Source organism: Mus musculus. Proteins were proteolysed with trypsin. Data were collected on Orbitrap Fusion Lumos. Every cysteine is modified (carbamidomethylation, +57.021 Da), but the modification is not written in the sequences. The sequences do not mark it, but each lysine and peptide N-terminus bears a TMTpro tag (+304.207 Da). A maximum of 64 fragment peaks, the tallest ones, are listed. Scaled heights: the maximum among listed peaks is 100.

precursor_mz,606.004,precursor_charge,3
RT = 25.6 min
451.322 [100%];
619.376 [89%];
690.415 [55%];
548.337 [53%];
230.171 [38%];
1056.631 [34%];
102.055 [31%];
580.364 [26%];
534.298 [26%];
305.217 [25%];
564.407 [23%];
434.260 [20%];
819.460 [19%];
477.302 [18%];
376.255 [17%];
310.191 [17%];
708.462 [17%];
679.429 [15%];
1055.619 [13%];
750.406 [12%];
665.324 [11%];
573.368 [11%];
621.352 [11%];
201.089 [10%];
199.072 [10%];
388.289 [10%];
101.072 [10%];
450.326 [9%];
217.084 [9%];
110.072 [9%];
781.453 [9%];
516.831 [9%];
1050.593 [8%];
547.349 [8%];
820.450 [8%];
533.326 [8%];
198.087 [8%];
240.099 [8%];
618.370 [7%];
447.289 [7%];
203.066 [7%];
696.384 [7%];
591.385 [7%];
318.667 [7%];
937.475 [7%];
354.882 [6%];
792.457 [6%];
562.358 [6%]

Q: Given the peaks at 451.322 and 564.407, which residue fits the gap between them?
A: Gap: 113.085 | Match: leucine or isoleucine (L/I) | Residue mass: 113.084

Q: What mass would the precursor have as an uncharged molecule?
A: Evaluating 3 × (m/z − 1.00728) gives 1814.990 Da.

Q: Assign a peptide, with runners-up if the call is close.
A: ATAAAESSDGSIK, 99%

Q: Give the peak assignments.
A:
* 102.06 = imm E
* 199.07 = internal ES-H2O
* 201.09 = internal AE
* 203.07 = internal SD
* 217.08 = internal ES
* 305.22 = tag ion
* 376.26 = b1
* 451.32 = y1
* 477.30 = b2
* 548.34 = b3
* 564.41 = y2
* 591.39 = a4
* 619.38 = b4
* 690.42 = b5
* 708.46 = y4
* 819.46 = b6

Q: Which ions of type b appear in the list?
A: b1, b2, b3, b4, b5 and b6.

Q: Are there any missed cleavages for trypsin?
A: None present.

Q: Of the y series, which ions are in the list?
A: y1, y2 and y4.

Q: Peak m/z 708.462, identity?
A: For m/z 708.462, the assignment is y4: the last 4 residues (GSIK), charge 1+.